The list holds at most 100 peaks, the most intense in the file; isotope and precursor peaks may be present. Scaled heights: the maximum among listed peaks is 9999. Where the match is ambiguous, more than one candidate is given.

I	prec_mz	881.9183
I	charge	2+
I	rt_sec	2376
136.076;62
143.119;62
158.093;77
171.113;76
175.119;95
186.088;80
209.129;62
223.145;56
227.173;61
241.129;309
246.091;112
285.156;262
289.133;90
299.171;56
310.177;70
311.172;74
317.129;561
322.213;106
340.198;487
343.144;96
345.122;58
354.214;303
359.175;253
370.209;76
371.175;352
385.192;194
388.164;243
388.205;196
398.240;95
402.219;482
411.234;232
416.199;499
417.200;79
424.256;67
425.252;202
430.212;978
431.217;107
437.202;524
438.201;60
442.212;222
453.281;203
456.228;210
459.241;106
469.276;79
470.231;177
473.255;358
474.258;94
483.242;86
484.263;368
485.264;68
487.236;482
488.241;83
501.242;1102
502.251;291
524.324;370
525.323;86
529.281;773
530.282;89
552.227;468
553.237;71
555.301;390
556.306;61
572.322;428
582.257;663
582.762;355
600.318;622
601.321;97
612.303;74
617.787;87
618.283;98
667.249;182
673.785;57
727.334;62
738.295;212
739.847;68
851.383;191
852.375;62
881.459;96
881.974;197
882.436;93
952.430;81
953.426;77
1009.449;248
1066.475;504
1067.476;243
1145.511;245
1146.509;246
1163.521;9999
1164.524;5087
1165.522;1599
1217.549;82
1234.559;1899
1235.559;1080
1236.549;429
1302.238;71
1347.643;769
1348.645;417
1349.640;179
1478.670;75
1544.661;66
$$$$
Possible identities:
- VAGGMLAPGGTLADDMMR: almost certain, 99%
Modified residues: none
Chemical formula: C72H123N21O24S3
Bond coverage: 14 of 17
Protein: eIF5-mimic protein 2 (BZW1, Q7L1Q6)
Protein positions: 75-92
Protein's organism: Homo sapiens
Stretches of unproven order: V1-A2
Ions assigned: 1163.521 y11, 1164.524 y11 iso1, 1234.559 y12, 1165.522 y11 iso2, 1235.559 y12 iso1, 529.281 b6, 1347.643 y13, 582.257 y11^2, 600.318 b7, 317.129 internal AGGM, 437.202 y3, 1066.475 y10, 416.199 b5, 552.227 y4, 572.322 a7, 1348.645 y13 iso1, 582.762 y11^2 iso1, 285.156 b4, 359.175 internal GGML, 1009.449 y9, 1146.509 y11-NH3, 1145.511 y11-H2O, 1067.476 y10 iso1, 738.295 y6, 388.205 a5, 851.383 y7, 667.249 y5, 1349.640 y13 iso2, 246.091 internal GGM, 618.283 y12^2 iso1, 601.321 b7 iso1, 175.119 y1, 289.133 y2-NH3, 530.282 b6 iso1, 617.787 y12^2, 952.430 y8, 186.088 internal AGG, 417.200 b5 iso1, 158.093 y1-NH3, 953.426 y8 iso1, 171.113 b2, 1478.670 y14, 739.847 y14^2, 143.119 a2, 438.201 y3 iso1

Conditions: Source species: Homo sapiens. Fragment ions were generated by HCD.